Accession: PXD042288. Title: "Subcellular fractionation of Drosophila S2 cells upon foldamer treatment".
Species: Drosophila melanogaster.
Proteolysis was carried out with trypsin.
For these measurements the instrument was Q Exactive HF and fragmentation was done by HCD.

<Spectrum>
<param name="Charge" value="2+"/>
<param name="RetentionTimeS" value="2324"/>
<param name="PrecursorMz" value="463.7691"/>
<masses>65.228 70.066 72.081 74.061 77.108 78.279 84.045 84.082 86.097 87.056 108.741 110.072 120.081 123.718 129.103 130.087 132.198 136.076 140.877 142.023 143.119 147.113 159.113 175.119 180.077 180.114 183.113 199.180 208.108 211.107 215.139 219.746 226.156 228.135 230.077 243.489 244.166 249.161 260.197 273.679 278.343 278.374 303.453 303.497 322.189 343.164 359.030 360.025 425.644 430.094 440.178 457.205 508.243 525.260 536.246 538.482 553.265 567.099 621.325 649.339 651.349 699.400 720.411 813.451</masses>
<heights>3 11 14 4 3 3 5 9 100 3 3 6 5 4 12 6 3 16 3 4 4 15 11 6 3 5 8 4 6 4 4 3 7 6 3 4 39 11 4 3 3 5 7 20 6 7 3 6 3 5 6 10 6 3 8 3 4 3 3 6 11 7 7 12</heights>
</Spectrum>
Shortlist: {"LNDNLLPK": "99%"}
Modified residues: none; Theoretical neutral mass: 925.5233 Da; Mass error: +0.4 ppm; Matched intensity: 50%; Backbone bonds with an ion: 6 of 7; From protein: Kazachoc, isoform G (kcc, A0A0B4LGD3)
Fragment matches:
70.066 immonium P
84.082 immonium K-NH3
86.097 immonium L/I
87.056 immonium N
129.103 y1-H2O
130.087 y1-NH3
147.113 y1
211.107 b2-NH3
226.156 y2-H2O
228.135 b2
230.077 int. ND
244.166 y2
343.164 b3
440.178 b4-NH3
457.205 b4
553.265 b5-NH3
699.400 y6
813.451 y7